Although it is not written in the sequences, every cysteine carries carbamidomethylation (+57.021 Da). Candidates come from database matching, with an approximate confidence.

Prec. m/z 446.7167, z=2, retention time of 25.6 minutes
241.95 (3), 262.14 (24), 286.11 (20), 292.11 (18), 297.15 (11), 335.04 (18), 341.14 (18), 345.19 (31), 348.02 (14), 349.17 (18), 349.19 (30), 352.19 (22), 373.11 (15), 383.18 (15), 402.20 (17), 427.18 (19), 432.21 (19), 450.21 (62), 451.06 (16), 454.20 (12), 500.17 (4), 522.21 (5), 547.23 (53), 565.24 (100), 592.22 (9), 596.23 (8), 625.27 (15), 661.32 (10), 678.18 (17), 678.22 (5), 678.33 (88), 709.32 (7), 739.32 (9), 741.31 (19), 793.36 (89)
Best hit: VDIDTSDK
Probability: 99%
PTMs: none | Calculated monoisotopic mass: 891.4185 Da | Share of listed intensity explained: 54% | Cleavages seen: 6 of 7 | Taxon: Escherichia coli | Observed mass: 891.419 Da | Order taken from the database: D7-K8
Peak annotations:
262.14 → y2+
349.17 → y3+
432.21 → y4-H2O+
450.21 → y4+
547.23 → y5-H2O+
565.24 → y5+
678.33 → y6+
793.36 → y7+

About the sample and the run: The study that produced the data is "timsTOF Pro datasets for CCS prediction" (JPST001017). Species of origin: Escherichia coli. Tryptic digest of Escherichia coli proteins was fractionated by strong cation exchange (SCX) StageTips and measured on a trapped ion mobility instrument. The data serve to test a model that predicts peptide collision cross section (CCS) values. Conditions of this sample: run type: fraction series; extract: tryptic digest, SCX StageTip fractionation; fraction: SCX fraction 2. Protein cleavage by trypsin. These spectra were measured on timsTOF Pro.